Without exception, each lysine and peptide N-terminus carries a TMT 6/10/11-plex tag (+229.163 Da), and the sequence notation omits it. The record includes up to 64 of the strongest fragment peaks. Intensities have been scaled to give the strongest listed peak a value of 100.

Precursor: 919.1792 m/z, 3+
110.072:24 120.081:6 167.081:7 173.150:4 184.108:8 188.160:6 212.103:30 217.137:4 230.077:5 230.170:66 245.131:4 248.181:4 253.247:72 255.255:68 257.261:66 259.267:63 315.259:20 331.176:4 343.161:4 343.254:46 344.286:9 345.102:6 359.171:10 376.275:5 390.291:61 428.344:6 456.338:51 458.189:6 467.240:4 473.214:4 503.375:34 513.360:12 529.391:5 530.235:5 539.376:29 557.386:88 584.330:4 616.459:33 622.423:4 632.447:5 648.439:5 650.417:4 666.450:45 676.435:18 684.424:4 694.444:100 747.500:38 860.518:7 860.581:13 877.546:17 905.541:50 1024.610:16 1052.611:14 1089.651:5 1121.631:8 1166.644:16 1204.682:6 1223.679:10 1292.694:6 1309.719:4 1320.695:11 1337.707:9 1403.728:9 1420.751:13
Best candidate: unknown

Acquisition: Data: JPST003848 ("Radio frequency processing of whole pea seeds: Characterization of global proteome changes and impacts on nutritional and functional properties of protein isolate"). Source organism: Lathyrus oleraceus subsp. oleraceus. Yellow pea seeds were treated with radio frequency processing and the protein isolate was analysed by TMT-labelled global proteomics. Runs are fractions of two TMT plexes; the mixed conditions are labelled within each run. Conditions of this sample: material: seed protein isolate. Digestion was done with trypsin. MS instrument: Q Exactive.